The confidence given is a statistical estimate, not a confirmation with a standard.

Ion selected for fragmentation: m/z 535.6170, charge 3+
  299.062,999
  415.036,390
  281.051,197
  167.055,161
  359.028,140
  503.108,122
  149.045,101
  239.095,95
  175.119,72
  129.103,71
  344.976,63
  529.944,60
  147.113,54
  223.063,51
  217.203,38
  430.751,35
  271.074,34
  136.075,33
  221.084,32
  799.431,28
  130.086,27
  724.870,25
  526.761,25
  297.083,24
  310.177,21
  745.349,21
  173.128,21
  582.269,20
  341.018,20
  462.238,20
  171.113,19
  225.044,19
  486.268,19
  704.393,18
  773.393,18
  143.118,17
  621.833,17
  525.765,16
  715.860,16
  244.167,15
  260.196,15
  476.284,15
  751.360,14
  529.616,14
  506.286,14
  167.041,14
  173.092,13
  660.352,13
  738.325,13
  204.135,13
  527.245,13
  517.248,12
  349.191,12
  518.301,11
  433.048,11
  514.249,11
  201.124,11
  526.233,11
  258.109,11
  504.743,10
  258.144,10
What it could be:
- REIGSSDREVLTSR, 90%
Mods: none; Precursor mass error: +0.9 ppm; Backbone bonds with an ion: 7 of 13; Organism: Mus musculus; Order taken from the database: I3-D7, E9-V10, T12-S13
Fragment annotation:
175.119,y1+
476.284,y4+
704.393,y6+
430.751,y7++
660.352,y12++
724.870,y13++
745.349,b7+
621.833,b11++
715.860,b13++
529.616,parent-H2O+++
529.944,parent-NH3+++

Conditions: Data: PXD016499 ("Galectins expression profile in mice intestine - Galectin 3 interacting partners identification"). Organism(s): Mus musculus. Experimental condition: strain: C57BL/6; material: jejunum enterocytes. Cleaved with trypsin. Method used for fragmentation: HCD.